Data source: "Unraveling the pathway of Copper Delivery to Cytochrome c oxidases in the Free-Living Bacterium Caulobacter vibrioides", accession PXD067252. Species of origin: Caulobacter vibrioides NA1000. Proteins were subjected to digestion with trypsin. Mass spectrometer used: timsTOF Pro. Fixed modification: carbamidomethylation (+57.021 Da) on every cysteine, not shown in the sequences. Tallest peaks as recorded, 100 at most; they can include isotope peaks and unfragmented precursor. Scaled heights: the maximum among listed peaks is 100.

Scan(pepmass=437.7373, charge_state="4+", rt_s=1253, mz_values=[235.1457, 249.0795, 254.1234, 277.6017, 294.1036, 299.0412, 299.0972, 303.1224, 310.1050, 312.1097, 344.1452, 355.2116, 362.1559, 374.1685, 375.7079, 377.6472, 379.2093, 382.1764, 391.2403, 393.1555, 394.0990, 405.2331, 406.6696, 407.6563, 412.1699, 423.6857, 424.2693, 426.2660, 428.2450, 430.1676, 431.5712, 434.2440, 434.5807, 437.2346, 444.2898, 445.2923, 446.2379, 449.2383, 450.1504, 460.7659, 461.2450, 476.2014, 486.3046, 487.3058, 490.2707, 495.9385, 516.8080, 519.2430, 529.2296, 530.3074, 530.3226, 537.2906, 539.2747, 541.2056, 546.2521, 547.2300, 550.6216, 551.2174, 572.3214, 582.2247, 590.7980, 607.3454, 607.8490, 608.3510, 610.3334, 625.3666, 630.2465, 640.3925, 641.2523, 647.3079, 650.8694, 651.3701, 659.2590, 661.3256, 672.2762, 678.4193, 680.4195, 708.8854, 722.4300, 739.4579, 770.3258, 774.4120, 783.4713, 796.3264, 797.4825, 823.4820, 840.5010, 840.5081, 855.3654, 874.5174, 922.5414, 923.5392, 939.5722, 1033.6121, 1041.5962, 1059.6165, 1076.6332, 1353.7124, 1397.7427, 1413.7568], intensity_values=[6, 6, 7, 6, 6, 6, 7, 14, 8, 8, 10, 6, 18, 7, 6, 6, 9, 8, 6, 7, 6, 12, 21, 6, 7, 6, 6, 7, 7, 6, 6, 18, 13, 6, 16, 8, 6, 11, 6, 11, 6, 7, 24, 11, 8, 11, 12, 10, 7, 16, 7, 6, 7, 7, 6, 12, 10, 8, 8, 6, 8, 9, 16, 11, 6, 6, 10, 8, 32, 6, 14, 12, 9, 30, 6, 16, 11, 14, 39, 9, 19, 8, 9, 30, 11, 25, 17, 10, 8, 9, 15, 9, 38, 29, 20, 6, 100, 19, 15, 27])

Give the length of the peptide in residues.
It contains 15 residues.

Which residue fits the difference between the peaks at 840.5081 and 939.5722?
Here the gap is 99.0641, a match for valine (V) with its residue mass of 99.0684.

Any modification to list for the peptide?
No, nothing to report.

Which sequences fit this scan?
VYANSHHVTPRPTLR
Chance of being right: 99%
Close rivals: none

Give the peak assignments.
a2 = 235.1457; int(SHH-H2O) = 344.1452; int(SHH) = 362.1559; y10^3+ = 405.2331; y11^3+ = 434.2440; y11^3+ iso1 = 434.5807; int(NSHH) = 476.2014; y4 = 486.3046; y4 iso1 = 487.3058; y13^3+ = 495.9385; y9-NH3^2+ = 530.3074; y10^2+ = 607.3454; y5-NH3 = 625.3666; y11^2+ = 650.8694; y11^2+ iso1 = 651.3701; y6-NH3 = 722.4300; y6 = 739.4579; y7-NH3 = 823.4820; y7 = 840.5081; y8-NH3 = 922.5414; y8-NH3 iso1 = 923.5392; y8 = 939.5722; y9-NH3 = 1059.6165; y9 = 1076.6332; y12-NH3 = 1397.7427

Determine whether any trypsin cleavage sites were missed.
It has none.

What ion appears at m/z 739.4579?
The signal at m/z 739.4579 corresponds to y6, namely the last 6 residues (PRPTLR), charge 1+.